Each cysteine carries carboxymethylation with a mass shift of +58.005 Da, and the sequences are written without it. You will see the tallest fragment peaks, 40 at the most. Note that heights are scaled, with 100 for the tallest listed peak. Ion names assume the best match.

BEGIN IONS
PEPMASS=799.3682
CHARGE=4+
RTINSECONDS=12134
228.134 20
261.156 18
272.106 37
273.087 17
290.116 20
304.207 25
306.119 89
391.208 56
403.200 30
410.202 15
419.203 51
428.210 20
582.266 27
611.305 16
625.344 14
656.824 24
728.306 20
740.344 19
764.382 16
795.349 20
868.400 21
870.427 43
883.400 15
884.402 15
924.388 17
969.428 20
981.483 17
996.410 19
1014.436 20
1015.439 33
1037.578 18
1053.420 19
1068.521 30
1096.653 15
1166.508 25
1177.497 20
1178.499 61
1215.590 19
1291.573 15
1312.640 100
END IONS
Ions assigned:
1312.640	y11
870.427	y15++
272.106	b2-H2O
403.200	b3
1068.521	y9
656.824	y11++
868.400	y7
728.306	b12++
290.116	b2
428.210	internal PDSK
996.410	b8
740.344	y6
1215.590	y10
981.483	y8
273.087	b2-NH3
764.382	y13++
611.305	y5
Rank 1: CKLEEMGFKDTDPDSKPFSLQETYEAK
How sure: good
Other possibilities: n/a
Chemical formula: C139H212N32O50S2
Calculated monoisotopic mass: 3193.4471 Da
Bond coverage: 12 of 26
Order not fixed by the main ion series: C1-K2, E4-F8, K9-D12, P13-D14, S15-K16, T23-K27

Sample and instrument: The study covers Callithrix jacchus and Mus musculus. Conditions of this sample: health: normal; time: adult; extract: postsynaptic density fraction. Cleavage enzyme: trypsin. For these measurements the instrument was Q Exactive HF-X and fragmentation was done by HCD.